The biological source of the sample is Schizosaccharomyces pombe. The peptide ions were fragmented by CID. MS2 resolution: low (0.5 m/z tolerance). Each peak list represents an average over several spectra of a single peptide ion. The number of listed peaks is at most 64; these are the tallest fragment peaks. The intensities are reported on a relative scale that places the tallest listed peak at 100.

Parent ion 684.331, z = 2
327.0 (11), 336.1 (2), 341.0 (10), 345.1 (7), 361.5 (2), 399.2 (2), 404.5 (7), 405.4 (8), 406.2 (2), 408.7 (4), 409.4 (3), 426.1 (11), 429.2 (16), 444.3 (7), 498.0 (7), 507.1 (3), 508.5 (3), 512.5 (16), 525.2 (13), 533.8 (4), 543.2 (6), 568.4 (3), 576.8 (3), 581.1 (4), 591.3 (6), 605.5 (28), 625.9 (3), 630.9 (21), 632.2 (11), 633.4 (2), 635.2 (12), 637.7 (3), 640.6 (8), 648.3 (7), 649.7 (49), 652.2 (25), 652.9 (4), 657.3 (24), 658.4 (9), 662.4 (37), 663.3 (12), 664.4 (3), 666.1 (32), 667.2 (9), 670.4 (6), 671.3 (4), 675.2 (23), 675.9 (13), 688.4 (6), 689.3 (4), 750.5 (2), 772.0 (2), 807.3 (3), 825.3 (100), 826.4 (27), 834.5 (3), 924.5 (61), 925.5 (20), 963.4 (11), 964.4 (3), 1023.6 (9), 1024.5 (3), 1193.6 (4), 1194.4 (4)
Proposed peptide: SAGEVVHPGETER
ID confidence: very strong
Competing matches: none found
Modifications: none; Formula: C56H90N18O22; Calculated mass: 1366.6477 Da; Matched intensity: 59%; Backbone bonds with an ion: 10 of 12; Organism: Schizosaccharomyces pombe; Residues whose order the peaks leave open: S1-A2, T11-E12
Fragment annotation:
327.0: b4-H2O
345.1: b4
405.4: y3
406.2: y3 isotope
426.1: b5-H2O
444.3: b5
512.5: y9²⁺
525.2: b6-H2O
543.2: b6
576.8: y10²⁺
591.3: y5
605.5: y11²⁺
662.4: b7-H2O
663.3: b7-H2O isotope
670.4: y6-H2O
675.2: precursor-H2O²⁺
688.4: y6
807.3: y7-H2O
825.3: y7
826.4: y7 isotope
834.5: b9
924.5: y8
925.5: y8 isotope
963.4: b10
964.4: b10 isotope
1023.6: y9
1024.5: y9 isotope
1193.6: b12
1194.4: b12 isotope